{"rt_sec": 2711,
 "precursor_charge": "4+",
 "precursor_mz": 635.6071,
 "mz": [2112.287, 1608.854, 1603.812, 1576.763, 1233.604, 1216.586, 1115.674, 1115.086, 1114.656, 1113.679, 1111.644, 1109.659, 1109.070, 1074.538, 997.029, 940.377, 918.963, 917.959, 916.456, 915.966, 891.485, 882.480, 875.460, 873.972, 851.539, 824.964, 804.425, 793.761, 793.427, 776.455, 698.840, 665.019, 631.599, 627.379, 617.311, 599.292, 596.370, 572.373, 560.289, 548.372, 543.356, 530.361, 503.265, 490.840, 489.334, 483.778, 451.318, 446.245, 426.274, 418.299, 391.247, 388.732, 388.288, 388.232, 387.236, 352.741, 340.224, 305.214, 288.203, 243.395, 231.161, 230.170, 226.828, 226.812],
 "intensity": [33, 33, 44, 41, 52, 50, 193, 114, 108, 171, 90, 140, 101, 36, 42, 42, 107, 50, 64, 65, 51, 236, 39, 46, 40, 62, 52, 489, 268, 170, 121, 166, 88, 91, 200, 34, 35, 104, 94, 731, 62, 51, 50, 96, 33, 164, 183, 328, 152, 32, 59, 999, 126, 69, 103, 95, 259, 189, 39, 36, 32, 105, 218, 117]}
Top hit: [TMTpro]-RVTN[Deamidated]DNNNYYK[TMTpro]PK[TMTpro] (confidence 0.99)
Modifications: a TMTpro tag on the N-terminus, deamidation on N4, a TMTpro tag on K11 and a TMTpro tag on K13
Elemental formula: C94[13C]21H182N24[15N]6O33
Monoisotopic mass: 2538.4012 Da
Precursor error: -0.8 ppm
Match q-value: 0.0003
From protein: Tol-Pal system protein TolB (tolB, Q6MRB2)
Taxon: Bdellovibrio bacteriovorus
Measured neutral mass: 2538.399 Da
Order not fixed by the main ion series: V2-N4
Annotation: 231.161 is b1^2 | 305.214 is cleaved tag | 388.732 is b4^2 | 446.245 is b5^2 | 451.318 is y1 | 490.840 is y3^2 | 503.265 is b6^2 | 530.361 is y2-H2O | 543.356 is b2-NH3 | 548.372 is y2 | 560.289 is b7^2 | 572.373 is y4^2 | 596.370 is int. YK[TMTpro] | 617.311 is b8^2 | 698.840 is b9^2 | 776.455 is b4 | 824.964 is y8^2 | 873.972 is y9-NH3^2 | 882.480 is y9^2 | 891.485 is b5 | 1216.586 is b8-NH3 | 1233.604 is b8

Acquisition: Digested with trypsin. Note that the instrument was Orbitrap Fusion Lumos.